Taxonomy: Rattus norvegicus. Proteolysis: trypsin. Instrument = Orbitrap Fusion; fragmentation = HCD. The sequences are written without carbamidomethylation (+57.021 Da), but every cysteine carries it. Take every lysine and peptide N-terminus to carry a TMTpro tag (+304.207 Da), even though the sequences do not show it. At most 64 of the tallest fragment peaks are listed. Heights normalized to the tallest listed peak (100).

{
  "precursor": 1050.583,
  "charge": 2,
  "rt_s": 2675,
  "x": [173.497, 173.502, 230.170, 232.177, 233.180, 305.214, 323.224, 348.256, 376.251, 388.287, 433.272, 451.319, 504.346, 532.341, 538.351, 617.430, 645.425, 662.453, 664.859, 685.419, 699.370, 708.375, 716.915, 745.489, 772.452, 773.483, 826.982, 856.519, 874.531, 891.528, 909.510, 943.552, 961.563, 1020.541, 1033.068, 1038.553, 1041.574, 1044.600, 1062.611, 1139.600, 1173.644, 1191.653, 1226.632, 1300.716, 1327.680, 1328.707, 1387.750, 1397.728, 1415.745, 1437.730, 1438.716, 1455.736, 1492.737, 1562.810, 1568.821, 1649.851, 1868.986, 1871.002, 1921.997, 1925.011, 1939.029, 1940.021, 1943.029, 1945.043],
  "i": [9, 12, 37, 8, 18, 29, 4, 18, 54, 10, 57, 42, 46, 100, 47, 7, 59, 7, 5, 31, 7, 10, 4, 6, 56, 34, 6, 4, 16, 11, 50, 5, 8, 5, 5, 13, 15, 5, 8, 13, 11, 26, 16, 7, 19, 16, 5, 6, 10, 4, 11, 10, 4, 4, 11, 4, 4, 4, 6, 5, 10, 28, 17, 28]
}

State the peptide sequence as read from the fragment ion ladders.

From precursor m/z 1050.583 and charge 2+, the neutral mass comes to 2099.151 Da.

The y series goes from the C-terminus, and its starting value is water plus a proton (19.018):
y1 451.319: +432.301 = K(+304.21)
y2 538.351: +87.032 = S
y3 685.419: +147.068 = F
y4 772.452: +87.033 = S
y5 909.510: +137.058 = H
y6 1038.553: +129.043 = E
y7 1139.600: +101.047 = T
y8 1226.632: +87.032 = S
y9 1327.680: +101.048 = T
y10 1455.736: +128.056 = Q
y11 1568.821: +113.085 = L/I
Going from the last y ion to the whole peptide (MH+): 531.34 = a gap, perhaps A + R, or L/I + N, or Q + V, after taking off the terminal +304.21

The b series goes from the N-terminus, and its starting value is a proton (1.007):
b1 376.251: +375.244 = A with the terminal +304.21
b2 433.272: +57.021 = G
b3 532.341: +99.069 = V
b4 645.425: +113.084 = L/I
b5 773.483: +128.058 = Q
b6 874.531: +101.048 = T
b7 961.563: +87.032 = S
b8 1062.611: +101.048 = T
b9 1191.653: +129.042 = E
b10 1328.707: +137.054 = H
b11 1415.745: +87.038 = S
b12 1562.810: +147.065 = F
b13 1649.851: +87.041 = S
The gap from the last b ion to the whole peptide (MH+, less water) is 432.30, which corresponds to K(+304.21)

The spectrum matches AGVIQTSTEHSFSK, whose calculated mass is 2099.151 Da. The ladders do not distinguish L from I.

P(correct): 99%
Peak identities:
m/z 451.319: y1
m/z 538.351: y2
m/z 685.419: y3
m/z 772.452: y4
m/z 909.510: y5
m/z 1038.553: y6
m/z 1139.600: y7
m/z 1226.632: y8
m/z 1327.680: y9
m/z 1455.736: y10
m/z 1568.821: y11
m/z 376.251: b1
m/z 433.272: b2
m/z 532.341: b3
m/z 645.425: b4
m/z 773.483: b5
m/z 874.531: b6
m/z 961.563: b7
m/z 1062.611: b8
m/z 1191.653: b9
m/z 1328.707: b10
m/z 664.859: b10(2+)
m/z 1415.745: b11
m/z 708.375: b11(2+)
m/z 1562.810: b12
m/z 1649.851: b13
m/z 1020.541: y6-18
m/z 1437.730: y10-18
m/z 1438.716: y10-17
m/z 856.519: b6-18
m/z 943.552: b7-18
m/z 1044.600: b8-18
m/z 1173.644: b9-18
m/z 1397.728: b11-18
m/z 699.370: b11-18(2+)
m/z 348.256: a1
m/z 504.346: a3
m/z 617.430: a4
m/z 745.489: a5
m/z 1300.716: a10
m/z 1387.750: a11
m/z 1041.574: precursor-18(2+)
m/z 305.214: tag ion